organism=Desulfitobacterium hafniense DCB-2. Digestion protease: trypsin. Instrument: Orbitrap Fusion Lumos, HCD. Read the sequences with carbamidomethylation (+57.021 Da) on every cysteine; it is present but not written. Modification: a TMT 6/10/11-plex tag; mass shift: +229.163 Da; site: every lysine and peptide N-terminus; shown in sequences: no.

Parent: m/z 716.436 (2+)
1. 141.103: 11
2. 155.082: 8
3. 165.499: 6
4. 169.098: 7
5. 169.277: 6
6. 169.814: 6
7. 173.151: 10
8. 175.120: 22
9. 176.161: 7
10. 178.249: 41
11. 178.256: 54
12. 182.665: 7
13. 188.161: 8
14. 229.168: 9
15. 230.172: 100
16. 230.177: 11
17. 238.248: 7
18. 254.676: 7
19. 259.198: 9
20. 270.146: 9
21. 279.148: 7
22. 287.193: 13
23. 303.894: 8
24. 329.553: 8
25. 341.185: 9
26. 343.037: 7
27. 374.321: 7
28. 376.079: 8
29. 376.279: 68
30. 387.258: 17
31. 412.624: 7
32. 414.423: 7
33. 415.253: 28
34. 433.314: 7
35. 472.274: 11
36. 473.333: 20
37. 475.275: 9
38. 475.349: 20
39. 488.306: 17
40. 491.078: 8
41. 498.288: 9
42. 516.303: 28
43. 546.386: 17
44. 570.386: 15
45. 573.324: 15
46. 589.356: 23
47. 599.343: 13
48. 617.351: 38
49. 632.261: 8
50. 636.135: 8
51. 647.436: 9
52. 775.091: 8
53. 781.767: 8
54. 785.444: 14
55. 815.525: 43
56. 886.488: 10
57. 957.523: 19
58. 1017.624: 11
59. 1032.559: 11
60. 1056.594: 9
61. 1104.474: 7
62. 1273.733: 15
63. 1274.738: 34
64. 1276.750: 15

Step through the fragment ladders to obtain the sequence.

Precursor neutral mass is 1430.857 Da (m/z 716.436, charge state 2+).

y ions: C-terminus first, starting mass water plus a proton (19.018):
y1 376.279: +357.261 = K(+229.16)
y2 475.349: +99.070 = V
y3 546.386: +71.037 = A
y4 647.436: +101.050 = T
y6 815.525: +168.089 = a gap that may be A + P (this step gives no order)
y8 1017.624: +202.099 = possibly T + T
Interval from the last y ion to the full peptide (MH+): 414.24 = a gap that may be A + N, or G + Q, after taking off the terminal +229.16 (this step gives no order)

b-ion series, N-terminus onward, starting at 1.007 (a proton):
b1 287.193: +286.186 = G with the terminal +229.16
b2 415.253: +128.060 = Q
b3 516.303: +101.050 = T
b4 617.351: +101.048 = T
b6 785.444: +168.093 = a gap that may be A + P (this step gives no order)
b7 886.488: +101.044 = T
b8 957.523: +71.035 = A
b9 1056.594: +99.071 = V
Taking water and the last b ion from MH+ leaves 357.26 = K(+229.16)

Together the steps give GQTT(168.093 Da)TAVK, with each open stretch written as its mass.

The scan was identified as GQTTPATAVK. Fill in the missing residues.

Gap 168.093 -> PA (168.090)
Its calculated mass is 1430.850 Da, and the precursor gives 1430.857.

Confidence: 99%
Peak identities:
intact tag 230.172
a1 259.198
int TPA 270.146
b1 287.193
int PATA 341.185
y1 376.279
a2 387.258
b2 415.253
y2 475.349
a3 488.306
b3-H2O 498.288
b3 516.303
y3 546.386
a4 589.356
b4-H2O 599.343
b4 617.351
y4 647.436
b6 785.444
y6 815.525
b7 886.488
b8 957.523
y8 1017.624
b9 1056.594